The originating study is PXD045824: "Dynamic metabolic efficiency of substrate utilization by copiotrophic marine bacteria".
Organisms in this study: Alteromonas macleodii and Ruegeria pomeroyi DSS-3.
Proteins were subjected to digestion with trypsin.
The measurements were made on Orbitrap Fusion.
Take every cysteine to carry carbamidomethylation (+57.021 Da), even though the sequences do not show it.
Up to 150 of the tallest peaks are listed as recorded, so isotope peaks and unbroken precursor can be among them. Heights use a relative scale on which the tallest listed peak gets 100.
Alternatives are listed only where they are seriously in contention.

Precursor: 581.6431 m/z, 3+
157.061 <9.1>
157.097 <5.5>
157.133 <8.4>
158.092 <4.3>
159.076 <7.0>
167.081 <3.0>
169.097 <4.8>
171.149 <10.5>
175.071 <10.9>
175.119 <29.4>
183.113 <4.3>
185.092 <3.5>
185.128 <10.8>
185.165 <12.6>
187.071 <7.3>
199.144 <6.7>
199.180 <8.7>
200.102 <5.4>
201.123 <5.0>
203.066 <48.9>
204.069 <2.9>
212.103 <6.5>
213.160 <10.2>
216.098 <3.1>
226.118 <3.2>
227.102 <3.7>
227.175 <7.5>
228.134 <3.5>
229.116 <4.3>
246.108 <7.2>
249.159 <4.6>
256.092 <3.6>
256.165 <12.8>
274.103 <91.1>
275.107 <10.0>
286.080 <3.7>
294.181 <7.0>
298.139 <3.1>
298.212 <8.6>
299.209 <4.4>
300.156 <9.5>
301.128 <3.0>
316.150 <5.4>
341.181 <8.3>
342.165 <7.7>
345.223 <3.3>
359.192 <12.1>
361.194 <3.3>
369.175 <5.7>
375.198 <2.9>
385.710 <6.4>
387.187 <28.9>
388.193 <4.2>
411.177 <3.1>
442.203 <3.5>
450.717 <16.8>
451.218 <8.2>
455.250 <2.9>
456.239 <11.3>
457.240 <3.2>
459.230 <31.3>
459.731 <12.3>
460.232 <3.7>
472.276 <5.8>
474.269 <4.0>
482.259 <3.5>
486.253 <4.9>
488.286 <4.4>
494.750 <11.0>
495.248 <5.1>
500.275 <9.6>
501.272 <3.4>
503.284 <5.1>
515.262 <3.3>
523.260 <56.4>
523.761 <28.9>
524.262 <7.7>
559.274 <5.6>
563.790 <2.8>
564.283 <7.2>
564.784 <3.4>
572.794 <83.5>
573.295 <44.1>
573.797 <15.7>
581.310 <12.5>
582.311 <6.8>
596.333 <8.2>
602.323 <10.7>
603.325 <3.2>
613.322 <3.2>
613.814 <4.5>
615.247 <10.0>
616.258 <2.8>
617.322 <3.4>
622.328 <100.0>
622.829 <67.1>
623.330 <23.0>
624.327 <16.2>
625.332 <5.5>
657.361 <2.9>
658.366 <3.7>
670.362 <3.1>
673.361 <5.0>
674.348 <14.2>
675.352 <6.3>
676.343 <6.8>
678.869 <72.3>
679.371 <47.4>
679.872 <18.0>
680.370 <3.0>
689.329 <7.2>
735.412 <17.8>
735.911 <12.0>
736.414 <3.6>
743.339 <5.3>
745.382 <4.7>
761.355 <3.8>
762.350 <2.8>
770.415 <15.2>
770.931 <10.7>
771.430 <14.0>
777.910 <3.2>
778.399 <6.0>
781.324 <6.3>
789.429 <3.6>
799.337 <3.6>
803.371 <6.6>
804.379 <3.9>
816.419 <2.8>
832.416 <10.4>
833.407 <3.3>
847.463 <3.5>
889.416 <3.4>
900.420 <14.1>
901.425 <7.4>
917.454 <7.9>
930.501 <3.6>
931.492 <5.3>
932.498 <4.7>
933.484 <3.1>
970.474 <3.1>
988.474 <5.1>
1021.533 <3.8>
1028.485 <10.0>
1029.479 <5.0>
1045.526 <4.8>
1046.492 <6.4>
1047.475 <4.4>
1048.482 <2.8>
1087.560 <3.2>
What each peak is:
175.119: y1 +R
917.454: y8
459.230: y8^2+
494.750: y9^2+ +A
523.260: y10^2+ +G
572.794: y11^2+ +V
622.328: y12^2+ +V
678.869: y13^2+ +L
735.412: y14^2+ +L
770.931: y15^2+ +A
203.066: b2 +SD
274.103: b3 +A
387.187: b4 +L
500.275: b5 +L
158.092: y1-17
689.329: y6-17
803.371: y7-17
900.420: y8-17
450.717: y8-17^2+
970.474: y9-18
1028.485: y10-17
563.790: y11-18^2+
564.283: y11-17^2+
613.322: y12-18^2+
613.814: y12-17^2+
670.362: y13-17^2+
256.092: b3-18
369.175: b4-18
482.259: b5-18
175.071: a2
246.108: a3
359.192: a4
472.276: a5
157.097: internal-VG
157.133: internal-AL-28
159.076: internal-DA-28
169.097: internal-AP
171.149: internal-VV-28
185.128: internal-AL
185.165: internal-LV-28
187.071: internal-DA
199.144: internal-VV
199.180: internal-LL-28
212.103: internal-PN
213.160: internal-LV
226.118: internal-GAP
227.175: internal-LL
228.134: internal-VGA
256.165: internal-VVG
298.212: internal-ALL
300.156: internal-DAL
204.069: b2 13C
275.107: b3 13C
388.193: b4 13C
451.218: y8-17^2+ 13C
459.731: y8^2+ 13C
460.232: y8^2+ 13C2
495.248: y9^2+ 13C
523.761: y10^2+ 13C
524.262: y10^2+ 13C2
564.784: y11-17^2+ 13C
573.295: y11^2+ 13C
573.797: y11^2+ 13C2
622.829: y12^2+ 13C
623.330: y12^2+ 13C2
679.371: y13^2+ 13C
679.872: y13^2+ 13C2
680.370: y13^2+ 13C3
735.911: y14^2+ 13C
736.414: y14^2+ 13C2
771.430: y15^2+ 13C
804.379: y7-17 13C
901.425: y8-17 13C
1029.479: y10-17 13C
Sequence: SDALLVVGAPNSSNSRR
Confidence: 0.99
Modified residues: none; Formula: C71H123N25O26; Theoretical neutral mass: 1741.9071 Da; Share of listed intensity explained: 75%; Bonds covered: 9 of 16; Organism: Ruegeria pomeroyi
Likely interfering peptide: RPAMPAPPPKAPEVDPAQEAVR (4+), giving y3 345.223, b4 456.239, y4 474.269, y5 602.323, b6 624.327, y6 673.361, y7 770.415